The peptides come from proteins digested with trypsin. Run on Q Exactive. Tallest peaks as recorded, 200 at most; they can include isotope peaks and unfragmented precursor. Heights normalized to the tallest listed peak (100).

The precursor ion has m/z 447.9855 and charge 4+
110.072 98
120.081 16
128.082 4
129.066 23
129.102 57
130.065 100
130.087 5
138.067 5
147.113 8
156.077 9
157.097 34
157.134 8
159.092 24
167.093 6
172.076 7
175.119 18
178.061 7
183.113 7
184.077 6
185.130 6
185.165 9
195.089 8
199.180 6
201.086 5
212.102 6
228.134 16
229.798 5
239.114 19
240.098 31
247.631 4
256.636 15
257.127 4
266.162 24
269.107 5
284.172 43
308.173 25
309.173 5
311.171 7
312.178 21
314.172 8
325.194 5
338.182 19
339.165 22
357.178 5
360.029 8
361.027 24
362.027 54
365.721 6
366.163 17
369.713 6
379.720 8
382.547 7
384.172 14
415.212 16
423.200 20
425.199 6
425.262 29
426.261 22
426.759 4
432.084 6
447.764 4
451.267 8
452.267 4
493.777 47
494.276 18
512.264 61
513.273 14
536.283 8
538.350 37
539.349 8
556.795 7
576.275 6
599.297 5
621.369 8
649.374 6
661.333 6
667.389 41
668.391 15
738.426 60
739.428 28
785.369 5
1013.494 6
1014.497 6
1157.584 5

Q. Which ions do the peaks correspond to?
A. 147.113 [y1 +K], 284.172 [y2 +H], 415.212 [y3 +M], 512.264 [y4 +P], 256.636 [y4^2+], 599.297 [y5 +S], 1013.494 [y8 +LDW], 257.127 [b2 +QQ], 129.102 [y1-H2O], 130.087 [y1-NH3], 266.162 [y2-H2O], 239.114 [b2-H2O], 240.098 [b2-NH3], 338.182 [b3-H2O], 339.165 [b3-NH3], 451.267 [b4-H2O], 621.369 [b6-H2O], 379.720 [b7-H2O^2+], 493.777 [b9-H2O^2+], 308.173 [int(LGH)], 366.163 [int(PMH)], 423.200 [int(GHLD)], 110.072 [imm(H)], 159.092 [imm(W)], 309.173 [int(LGH) isotope], 452.267 [b4-H2O isotope], 494.276 [b9-H2O^2+ isotope], 1014.497 [y8 isotope]

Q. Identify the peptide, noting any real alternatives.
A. QQVLLGHLDWSPMHK (0.99)

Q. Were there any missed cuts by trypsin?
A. None present.